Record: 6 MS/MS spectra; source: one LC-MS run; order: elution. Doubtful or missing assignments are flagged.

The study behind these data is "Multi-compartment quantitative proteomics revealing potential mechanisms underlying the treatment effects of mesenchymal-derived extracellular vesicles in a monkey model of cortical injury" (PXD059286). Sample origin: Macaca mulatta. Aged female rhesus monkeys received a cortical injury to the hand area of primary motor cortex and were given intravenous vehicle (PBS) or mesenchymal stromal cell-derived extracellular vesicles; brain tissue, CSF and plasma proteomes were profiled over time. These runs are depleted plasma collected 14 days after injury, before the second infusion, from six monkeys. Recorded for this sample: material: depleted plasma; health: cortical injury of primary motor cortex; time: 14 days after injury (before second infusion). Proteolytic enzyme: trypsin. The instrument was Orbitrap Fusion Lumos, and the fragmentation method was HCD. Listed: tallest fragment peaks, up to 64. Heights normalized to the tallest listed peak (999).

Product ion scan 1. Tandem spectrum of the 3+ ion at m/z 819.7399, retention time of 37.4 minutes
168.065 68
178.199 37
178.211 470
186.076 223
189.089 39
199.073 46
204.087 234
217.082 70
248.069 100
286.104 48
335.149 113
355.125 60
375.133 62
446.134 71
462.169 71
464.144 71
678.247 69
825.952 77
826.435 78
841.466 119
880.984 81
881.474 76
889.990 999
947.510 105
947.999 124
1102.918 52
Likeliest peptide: DTSC[Carbamidomethyl]VDPPSVKNAHIVSRQMSK picked at isotope +1, probability 60%
Assignments:
168.065 68 unknown
178.199 37 unknown
178.211 470 unknown
186.076 223 unknown
189.089 39 a2
199.073 46 b2-H2O
204.087 234 unknown
217.082 70 b2
248.069 100 int(SC[Carbamidomethyl])
286.104 48 b3-H2O
335.149 113 unknown
355.125 60 unknown
375.133 62 int(C[Carbamidomethyl]VD)
446.134 71 b4-H2O
462.169 71 int(SC[Carbamidomethyl]VD)
464.144 71 b4
678.247 69 b6
825.952 77 unknown
826.435 78 unknown
841.466 119 y15^2+
880.984 81 y16-H2O^2+
881.474 76 y16-NH3^2+
889.990 999 y16^2+
947.510 105 y17^2+
947.999 124 unknown
1102.918 52 unknown

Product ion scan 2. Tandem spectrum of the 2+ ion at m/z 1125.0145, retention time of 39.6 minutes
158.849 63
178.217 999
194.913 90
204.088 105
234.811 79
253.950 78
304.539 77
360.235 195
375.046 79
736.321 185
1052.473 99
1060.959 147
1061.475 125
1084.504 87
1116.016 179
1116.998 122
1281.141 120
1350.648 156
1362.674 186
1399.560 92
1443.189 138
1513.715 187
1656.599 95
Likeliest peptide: KC[Carbamidomethyl]YFHYLANGYNENN[Deamidated]GRK, probability 85%
Chemical formula: C99H141N29O30S
Theoretical neutral mass: 2248.0120 Da
Bonds covered: 5 of 17
Assignments:
158.849 63 unknown
178.217 999 unknown
194.913 90 unknown
204.088 105 unknown
234.811 79 unknown
253.950 78 unknown
304.539 77 unknown
360.235 195 y3
375.046 79 unknown
736.321 185 b5
1052.473 99 y9
1060.959 147 y17^2+
1061.475 125 unknown
1084.504 87 unknown
1116.016 179 p-H2O^2+
1116.998 122 unknown
1281.141 120 unknown
1350.648 156 y12
1362.674 186 unknown
1399.560 92 unknown
1443.189 138 unknown
1513.715 187 y13
1656.599 95 unknown

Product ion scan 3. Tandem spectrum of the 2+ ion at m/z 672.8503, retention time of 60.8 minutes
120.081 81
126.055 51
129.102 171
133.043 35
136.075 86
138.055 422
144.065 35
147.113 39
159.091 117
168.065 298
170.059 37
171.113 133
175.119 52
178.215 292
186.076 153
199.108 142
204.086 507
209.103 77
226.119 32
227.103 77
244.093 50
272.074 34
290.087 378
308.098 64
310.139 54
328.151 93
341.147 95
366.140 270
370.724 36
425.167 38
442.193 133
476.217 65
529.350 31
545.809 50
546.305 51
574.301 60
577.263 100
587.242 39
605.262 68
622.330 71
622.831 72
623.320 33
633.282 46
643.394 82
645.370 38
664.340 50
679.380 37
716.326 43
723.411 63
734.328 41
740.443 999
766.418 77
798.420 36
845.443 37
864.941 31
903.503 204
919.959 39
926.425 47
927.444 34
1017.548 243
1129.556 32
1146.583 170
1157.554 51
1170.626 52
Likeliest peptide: none found

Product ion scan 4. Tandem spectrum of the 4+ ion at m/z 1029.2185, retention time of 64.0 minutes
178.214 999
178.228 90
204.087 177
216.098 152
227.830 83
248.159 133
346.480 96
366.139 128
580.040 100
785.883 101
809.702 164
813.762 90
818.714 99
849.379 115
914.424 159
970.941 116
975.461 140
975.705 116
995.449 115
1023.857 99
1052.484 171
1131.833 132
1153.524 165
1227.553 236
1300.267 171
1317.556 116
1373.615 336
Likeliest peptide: TNPC[Carbamidomethyl]LHGGRC[Carbamidomethyl]LEVEGHRLC[Carbamidomethyl]HC[Carbamidomethyl]PVGYTGPFC[Carbamidomethyl]DLDTK picked at isotope +1, probability 60%
Assignments:
178.214 999 unknown
178.228 90 unknown
204.087 177 unknown
216.098 152 b2
227.830 83 unknown
248.159 133 y2
346.480 96 unknown
366.139 128 unknown
580.040 100 unknown
785.883 101 unknown
809.702 164 unknown
813.762 90 unknown
818.714 99 unknown
849.379 115 unknown
914.424 159 unknown
970.941 116 unknown
975.461 140 b9-H2O
975.705 116 unknown
995.449 115 y8
1023.857 99 unknown
1052.484 171 y9
1131.833 132 unknown
1153.524 165 y10
1227.553 236 unknown
1300.267 171 unknown
1317.556 116 unknown
1373.615 336 y12

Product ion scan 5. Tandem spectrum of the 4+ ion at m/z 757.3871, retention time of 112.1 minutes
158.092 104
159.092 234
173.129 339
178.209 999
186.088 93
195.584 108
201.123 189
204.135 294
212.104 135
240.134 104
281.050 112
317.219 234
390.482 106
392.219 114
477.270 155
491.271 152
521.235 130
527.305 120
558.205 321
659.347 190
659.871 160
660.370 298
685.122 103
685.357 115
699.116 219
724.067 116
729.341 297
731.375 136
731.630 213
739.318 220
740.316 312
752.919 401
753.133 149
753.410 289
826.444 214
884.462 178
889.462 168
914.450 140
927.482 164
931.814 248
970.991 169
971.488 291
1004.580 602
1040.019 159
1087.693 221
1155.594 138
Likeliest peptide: GKHYLMWGLSSDFWGEKPNLSYIIGK, probability 90%
Chemical formula: C143H208N34O37S
Theoretical neutral mass: 3025.5160 Da
Bonds covered: 9 of 25
Assignments:
158.092 104 unknown
159.092 234 immonium W
173.129 339 unknown
178.209 999 unknown
186.088 93 unknown
195.584 108 unknown
201.123 189 unknown
204.135 294 y2
212.104 135 unknown
240.134 104 unknown
281.050 112 unknown
317.219 234 y3
390.482 106 unknown
392.219 114 unknown
477.270 155 int(LSYI)
491.271 152 unknown
521.235 130 unknown
527.305 120 unknown
558.205 321 unknown
659.347 190 unknown
659.871 160 y12^2+
660.370 298 unknown
685.122 103 unknown
685.357 115 y18^3+
699.116 219 unknown
724.067 116 unknown
729.341 297 unknown
731.375 136 unknown
731.630 213 unknown
739.318 220 unknown
740.316 312 unknown
752.919 401 y13^2+
753.133 149 p-NH3^4+
753.410 289 unknown
826.444 214 y14^2+
884.462 178 unknown
889.462 168 unknown
914.450 140 unknown
927.482 164 y16^2+
931.814 248 unknown
970.991 169 y17^2+
971.488 291 y17^2+ 13C
1004.580 602 y9
1040.019 159 unknown
1087.693 221 unknown
1155.594 138 b10-H2O

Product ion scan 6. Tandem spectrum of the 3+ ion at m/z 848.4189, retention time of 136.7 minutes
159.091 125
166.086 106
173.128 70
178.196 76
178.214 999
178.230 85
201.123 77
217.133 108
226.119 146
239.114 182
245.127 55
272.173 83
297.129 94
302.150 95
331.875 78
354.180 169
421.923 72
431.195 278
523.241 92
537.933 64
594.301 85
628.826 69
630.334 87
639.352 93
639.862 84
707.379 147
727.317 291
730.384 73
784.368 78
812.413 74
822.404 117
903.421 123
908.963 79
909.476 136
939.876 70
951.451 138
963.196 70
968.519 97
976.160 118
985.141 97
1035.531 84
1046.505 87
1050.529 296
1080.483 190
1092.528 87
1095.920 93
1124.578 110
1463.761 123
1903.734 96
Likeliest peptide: HTLNQIDEVKVWPQQPFGEMF, probability 99%
Chemical formula: C117H171N29O33S
Theoretical neutral mass: 2542.2315 Da
Bonds covered: 11 of 20
Assignments:
159.091 125 immonium W
166.086 106 y1
173.128 70 unknown
178.196 76 unknown
178.214 999 unknown
178.230 85 unknown
201.123 77 unknown
217.133 108 unknown
226.119 146 unknown
239.114 182 b2
245.127 55 unknown
272.173 83 unknown
297.129 94 y2
302.150 95 int(PFG)
331.875 78 unknown
354.180 169 int(PQQ)
421.923 72 unknown
431.195 278 int(PFGE)
523.241 92 unknown
537.933 64 unknown
594.301 85 b5
628.826 69 unknown
630.334 87 b11-H2O^2+
639.352 93 b11^2+
639.862 84 unknown
707.379 147 b6
727.317 291 y6
730.384 73 unknown
784.368 78 unknown
812.413 74 unknown
822.404 117 b7
903.421 123 unknown
908.963 79 b15^2+
909.476 136 unknown
939.876 70 unknown
951.451 138 b8
963.196 70 unknown
968.519 97 unknown
976.160 118 unknown
985.141 97 unknown
1035.531 84 unknown
1046.505 87 unknown
1050.529 296 b9
1080.483 190 y9
1092.528 87 unknown
1095.920 93 unknown
1124.578 110 unknown
1463.761 123 b12
1903.734 96 unknown